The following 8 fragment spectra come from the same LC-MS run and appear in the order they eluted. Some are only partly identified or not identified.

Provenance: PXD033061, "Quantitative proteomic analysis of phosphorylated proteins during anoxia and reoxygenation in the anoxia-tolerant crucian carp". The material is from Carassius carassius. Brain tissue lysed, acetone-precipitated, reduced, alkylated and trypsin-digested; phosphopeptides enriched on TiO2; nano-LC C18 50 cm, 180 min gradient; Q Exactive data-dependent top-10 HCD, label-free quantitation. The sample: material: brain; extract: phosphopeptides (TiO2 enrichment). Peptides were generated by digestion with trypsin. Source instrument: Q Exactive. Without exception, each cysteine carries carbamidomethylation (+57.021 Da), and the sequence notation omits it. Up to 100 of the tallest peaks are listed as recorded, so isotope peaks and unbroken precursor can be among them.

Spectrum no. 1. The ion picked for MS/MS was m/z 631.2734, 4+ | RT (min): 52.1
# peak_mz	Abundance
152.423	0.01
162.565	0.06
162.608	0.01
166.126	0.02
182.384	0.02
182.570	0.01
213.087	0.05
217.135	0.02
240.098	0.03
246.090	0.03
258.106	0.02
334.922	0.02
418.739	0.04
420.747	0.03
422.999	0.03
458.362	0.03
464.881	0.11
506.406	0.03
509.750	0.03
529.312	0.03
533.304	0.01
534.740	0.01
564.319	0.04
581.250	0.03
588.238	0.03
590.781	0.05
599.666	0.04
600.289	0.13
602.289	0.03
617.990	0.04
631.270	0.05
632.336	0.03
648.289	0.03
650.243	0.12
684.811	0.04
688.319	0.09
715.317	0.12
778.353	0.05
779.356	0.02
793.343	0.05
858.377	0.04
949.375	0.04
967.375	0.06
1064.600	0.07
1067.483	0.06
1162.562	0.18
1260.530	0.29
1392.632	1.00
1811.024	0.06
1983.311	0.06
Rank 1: MNYTAEQEYPDLSQHN(+0.98)NHMAK - moderate or MNYTAEQEYPDLSQHNN(+0.98)HMAK - very weak
The doubt is over which residue is modified.
Fragment assignments under the best match:
* 600.289 = y5
* 715.317 = y6
* 1067.483 = y9
* 590.781 = y10^2
* 648.289 = y11^2
* 1392.632 = y12
* 464.881 = y12^3
* 778.353 = y13^2
* 246.090 = b2
* 967.375 = b8
* 1162.562 = y10-18
* 688.319 = y12-17^2
* 949.375 = b8-18
* 631.270 = prec^4
* 213.087 = PD internal
* 240.098 = EQ-18 internal
* 258.106 = EQ internal

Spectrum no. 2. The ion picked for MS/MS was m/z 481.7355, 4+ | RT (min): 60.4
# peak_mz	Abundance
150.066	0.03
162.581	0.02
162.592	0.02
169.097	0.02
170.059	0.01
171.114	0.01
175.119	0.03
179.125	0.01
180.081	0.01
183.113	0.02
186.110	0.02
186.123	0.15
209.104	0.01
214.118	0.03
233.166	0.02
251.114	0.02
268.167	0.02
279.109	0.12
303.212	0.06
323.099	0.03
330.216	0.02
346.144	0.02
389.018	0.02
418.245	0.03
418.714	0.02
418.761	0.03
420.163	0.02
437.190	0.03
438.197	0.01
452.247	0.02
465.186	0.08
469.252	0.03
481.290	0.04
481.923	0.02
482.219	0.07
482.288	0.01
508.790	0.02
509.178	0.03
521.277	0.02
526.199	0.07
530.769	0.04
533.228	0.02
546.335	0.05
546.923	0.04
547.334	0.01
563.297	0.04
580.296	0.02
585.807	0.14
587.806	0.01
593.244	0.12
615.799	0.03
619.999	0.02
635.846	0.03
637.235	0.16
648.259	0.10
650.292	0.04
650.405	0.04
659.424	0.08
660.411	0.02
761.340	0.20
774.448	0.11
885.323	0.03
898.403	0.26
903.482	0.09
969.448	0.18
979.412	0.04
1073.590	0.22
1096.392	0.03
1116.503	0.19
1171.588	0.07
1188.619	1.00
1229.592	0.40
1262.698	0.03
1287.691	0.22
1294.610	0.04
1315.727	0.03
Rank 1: AIS(+79.97)KNVLFAHLDDNER via the M+2 peak - very strong
Calculated monoisotopic mass: 1920.9095 Da | Backbone bonds with an ion: 8 of 15
Fragment assignments:
* 175.119 = y1
* 533.228 = y4
* 648.259 = y5
* 761.340 = y6
* 898.403 = y7
* 969.448 = y8
* 1116.503 = y9
* 1229.592 = y10
* 469.252 = LFAH internal

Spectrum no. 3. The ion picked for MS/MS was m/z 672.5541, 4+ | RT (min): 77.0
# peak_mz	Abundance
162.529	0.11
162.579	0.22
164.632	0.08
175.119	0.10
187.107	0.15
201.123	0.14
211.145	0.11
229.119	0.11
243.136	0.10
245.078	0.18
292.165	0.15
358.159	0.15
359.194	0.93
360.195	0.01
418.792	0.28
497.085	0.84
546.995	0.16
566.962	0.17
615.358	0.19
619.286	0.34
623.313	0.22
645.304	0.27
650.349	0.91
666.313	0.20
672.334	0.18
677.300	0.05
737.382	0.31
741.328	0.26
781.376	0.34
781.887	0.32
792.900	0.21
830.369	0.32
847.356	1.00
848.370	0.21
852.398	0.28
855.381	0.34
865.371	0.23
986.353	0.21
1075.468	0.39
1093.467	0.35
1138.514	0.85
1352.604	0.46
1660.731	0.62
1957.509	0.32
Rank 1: ESGKGGFSDLDLEDVGNDN(+0.98)SYKPDK - moderate or ESGKGGFSDLDLEDVGN(+0.98)DNSYKPDK - very weak
The doubt is over which residue is modified.
Fragment assignments under the best match:
* 359.194 = y3
* 650.349 = y5
* 737.382 = y6
* 852.398 = y7
* 1138.514 = y10
* 619.286 = y11^2
* 1352.604 = y12
* 741.328 = y13^2
* 855.381 = y15^2
* 865.371 = b9
* 1093.467 = b11
* 645.304 = b7-18
* 847.356 = b9-18
* 1075.468 = b11-18
* 201.123 = DL-28 internal
* 229.119 = DL internal
* 243.136 = LE internal
* 245.078 = ED internal
* 292.165 = YK internal
* 360.195 = y3 13C

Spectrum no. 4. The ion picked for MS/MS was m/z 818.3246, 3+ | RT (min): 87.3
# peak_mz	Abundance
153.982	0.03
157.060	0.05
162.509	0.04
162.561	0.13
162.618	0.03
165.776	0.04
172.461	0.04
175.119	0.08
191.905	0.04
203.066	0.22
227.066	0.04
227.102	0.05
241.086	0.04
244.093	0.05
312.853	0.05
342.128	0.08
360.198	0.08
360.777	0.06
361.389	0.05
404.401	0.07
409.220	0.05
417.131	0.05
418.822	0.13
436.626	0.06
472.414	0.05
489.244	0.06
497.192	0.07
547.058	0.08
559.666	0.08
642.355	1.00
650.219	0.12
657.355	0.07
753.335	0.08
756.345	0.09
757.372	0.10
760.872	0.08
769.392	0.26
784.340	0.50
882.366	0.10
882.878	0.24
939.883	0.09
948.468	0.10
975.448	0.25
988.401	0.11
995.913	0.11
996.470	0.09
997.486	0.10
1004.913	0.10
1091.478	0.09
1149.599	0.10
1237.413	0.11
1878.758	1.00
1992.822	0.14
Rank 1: SDAGDENGSDN(+0.98)FMHSMDPQLER - weak or SDAGDEN(+0.98)GSDNFMHSMDPQLER - very weak
The doubt is over which residue is modified.
Fragment assignments under the best match:
* 175.119 = y1
* 642.355 = y5
* 757.372 = y6
* 975.448 = y8
* 753.335 = y12^2
* 882.878 = y15^2
* 1878.758 = y16
* 939.883 = y16^2
* 203.066 = b2
* 995.913 = y17-17^2
* 244.093 = EN internal

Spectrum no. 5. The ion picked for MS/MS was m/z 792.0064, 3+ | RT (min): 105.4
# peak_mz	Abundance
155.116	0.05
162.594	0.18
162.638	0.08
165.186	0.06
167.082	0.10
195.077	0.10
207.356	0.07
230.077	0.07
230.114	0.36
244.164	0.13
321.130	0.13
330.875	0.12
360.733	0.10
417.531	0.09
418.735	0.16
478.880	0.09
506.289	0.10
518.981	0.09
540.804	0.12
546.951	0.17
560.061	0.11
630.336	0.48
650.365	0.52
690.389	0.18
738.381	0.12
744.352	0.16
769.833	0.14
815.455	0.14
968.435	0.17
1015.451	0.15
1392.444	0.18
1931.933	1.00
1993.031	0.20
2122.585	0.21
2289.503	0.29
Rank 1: TQN(+0.98)S(+79.97)EEES(+79.97)PLSPVGKPMGIGR - very weak or TQNS(+79.97)EEESPLS(+79.97)PVGKPMGIGR via the M+1 peak - very weak or TQNSEEES(+79.97)PLS(+79.97)PVGKPMGIGR via the M+1 peak - very weak
Fragment assignments under the best match:
* 630.336 = y6
* 815.455 = y8
* 506.289 = y10^2
* 738.381 = y14^2
* 1015.451 = y18^2
* 230.114 = b2
* 540.804 = y11-18^2

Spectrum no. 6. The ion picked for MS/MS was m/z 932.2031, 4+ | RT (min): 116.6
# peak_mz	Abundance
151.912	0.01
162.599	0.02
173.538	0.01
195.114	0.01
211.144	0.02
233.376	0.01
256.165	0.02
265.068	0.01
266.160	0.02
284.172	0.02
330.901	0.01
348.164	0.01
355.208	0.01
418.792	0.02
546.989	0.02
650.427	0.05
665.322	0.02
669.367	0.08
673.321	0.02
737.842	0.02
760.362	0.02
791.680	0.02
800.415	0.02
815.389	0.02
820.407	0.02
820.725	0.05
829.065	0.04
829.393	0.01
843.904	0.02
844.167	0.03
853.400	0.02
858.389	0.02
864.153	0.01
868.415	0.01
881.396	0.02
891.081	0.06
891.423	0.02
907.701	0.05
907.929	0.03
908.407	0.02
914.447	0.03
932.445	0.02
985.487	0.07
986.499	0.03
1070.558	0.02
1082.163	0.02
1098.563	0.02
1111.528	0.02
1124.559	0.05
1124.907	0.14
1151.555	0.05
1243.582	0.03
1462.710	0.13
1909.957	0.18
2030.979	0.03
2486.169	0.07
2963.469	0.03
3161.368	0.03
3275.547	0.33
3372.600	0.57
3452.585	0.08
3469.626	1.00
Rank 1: AAIPPPIFDDSDRPRS(+79.97)PPGPTNTFLANMGGTVAHK via the M+1 peak - weak or AAIPPPVFDESDRPRS(+79.97)PPGPTNTFLANMGGTVAHK via the M+1 peak - very weak or AAIPPPIFDDS(+79.97)DRPRSPPGPTNTFLANMGGTVAHK via the M+1 peak - very weak
Fragment assignments under the best match:
* 284.172 = y2
* 355.208 = y3
* 669.367 = y7
* 800.415 = y8
* 914.447 = y9
* 985.487 = y10
* 1098.563 = y11
* 1909.957 = y19
* 3275.547 = y30
* 3372.600 = y31
* 3469.626 = y32
* 256.165 = b3
* 1124.559 = b11
* 266.160 = y2-18
* 3452.585 = y32-17
* 195.114 = PP internal
* 211.144 = IP internal

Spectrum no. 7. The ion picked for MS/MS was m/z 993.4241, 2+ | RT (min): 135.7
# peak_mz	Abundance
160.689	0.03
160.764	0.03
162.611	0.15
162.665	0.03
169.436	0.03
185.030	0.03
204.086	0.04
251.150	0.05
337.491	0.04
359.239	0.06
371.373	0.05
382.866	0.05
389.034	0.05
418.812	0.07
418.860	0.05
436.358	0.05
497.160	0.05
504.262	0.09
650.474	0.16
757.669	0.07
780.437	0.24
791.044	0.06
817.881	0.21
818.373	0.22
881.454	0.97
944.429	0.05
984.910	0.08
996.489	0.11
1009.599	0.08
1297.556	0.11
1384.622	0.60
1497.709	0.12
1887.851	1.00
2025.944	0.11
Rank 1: S(+79.97)PSHLSWDDPFYDIAR - strong
Calculated monoisotopic mass: 1984.8357 Da | Backbone bonds with an ion: 6 of 15
Fragment assignments:
* 359.239 = y3
* 881.454 = y7
* 996.489 = y8
* 1384.622 = y11
* 1497.709 = y12
* 817.881 = y13^2
* 504.262 = b5-98
* 944.429 = prec-98^2
* 984.910 = prec-17^2
* 251.150 = HL internal

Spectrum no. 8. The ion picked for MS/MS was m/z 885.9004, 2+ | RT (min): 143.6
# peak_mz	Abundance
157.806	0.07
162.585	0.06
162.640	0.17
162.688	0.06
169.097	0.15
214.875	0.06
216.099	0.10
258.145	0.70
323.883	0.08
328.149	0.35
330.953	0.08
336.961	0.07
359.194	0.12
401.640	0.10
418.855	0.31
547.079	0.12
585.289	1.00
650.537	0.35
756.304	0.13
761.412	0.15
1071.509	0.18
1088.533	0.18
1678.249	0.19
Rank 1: SQS(+79.97)LTNTFNIPETPAA - very weak or SQSLTNT(+79.97)FNIPETPAA - very weak or SQSLT(+79.97)NTFNIPETPAA - very weak
The doubt is over which residue is modified.
Fragment assignments under the best match:
* 258.145 = y3
* 359.194 = y4
* 585.289 = y6
* 216.099 = b2
* 1088.533 = b10-98
* 169.097 = PA internal
* 328.149 = PET internal